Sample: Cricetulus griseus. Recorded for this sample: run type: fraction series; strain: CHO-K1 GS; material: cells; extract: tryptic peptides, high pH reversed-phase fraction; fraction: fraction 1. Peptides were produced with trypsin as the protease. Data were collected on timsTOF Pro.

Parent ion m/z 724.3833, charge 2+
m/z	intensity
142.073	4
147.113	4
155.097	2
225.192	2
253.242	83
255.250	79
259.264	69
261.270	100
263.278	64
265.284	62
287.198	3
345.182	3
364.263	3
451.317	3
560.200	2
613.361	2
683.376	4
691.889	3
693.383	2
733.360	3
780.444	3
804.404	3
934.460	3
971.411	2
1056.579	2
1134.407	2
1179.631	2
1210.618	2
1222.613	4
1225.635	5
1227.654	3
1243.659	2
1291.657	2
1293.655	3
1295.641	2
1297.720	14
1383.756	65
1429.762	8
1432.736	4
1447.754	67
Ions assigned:
* 451.317 = y1 +K(+304.21)
* 780.444 = y4 +EAE
* 804.404 = b5-CH4SO
* 1447.754 = precursor
Candidate peptides:
  (+304.21)-SM(+15.99)EEAEK(+304.21), probable, 90%
PTMs: a TMTpro tag on the N-terminus, oxidation on M2 and a TMTpro tag on K7; Mass error: -0.1 ppm; Precursor neutral mass: 1446.752 Da